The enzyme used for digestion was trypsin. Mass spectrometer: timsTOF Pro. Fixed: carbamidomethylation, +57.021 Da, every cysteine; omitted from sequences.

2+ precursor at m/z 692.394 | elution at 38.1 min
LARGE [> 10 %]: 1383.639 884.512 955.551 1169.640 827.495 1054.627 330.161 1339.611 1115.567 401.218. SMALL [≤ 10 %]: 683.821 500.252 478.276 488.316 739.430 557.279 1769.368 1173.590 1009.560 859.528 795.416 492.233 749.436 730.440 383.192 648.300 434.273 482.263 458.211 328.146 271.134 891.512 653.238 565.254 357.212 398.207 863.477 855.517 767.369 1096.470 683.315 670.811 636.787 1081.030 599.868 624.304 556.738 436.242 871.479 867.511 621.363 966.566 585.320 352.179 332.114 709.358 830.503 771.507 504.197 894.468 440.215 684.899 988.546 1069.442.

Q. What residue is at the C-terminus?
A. R (arginine).

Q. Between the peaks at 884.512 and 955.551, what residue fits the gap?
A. Peak-to-peak difference 71.039; matches alanine (A), residue mass 71.037.

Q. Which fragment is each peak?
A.
330.161 → b3
357.212 → y6-NH3^2
478.276 → y9^2
482.263 → b5-H2O
488.316 → y4
557.279 → b6
585.320 → y11^2
730.440 → y6
827.495 → y7
884.512 → y8
955.551 → y9
1009.560 → b10
1054.627 → y10
1169.640 → y11

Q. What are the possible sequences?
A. TLDVAGPLEILSR
Probability: 0.99

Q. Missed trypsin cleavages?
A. It has none.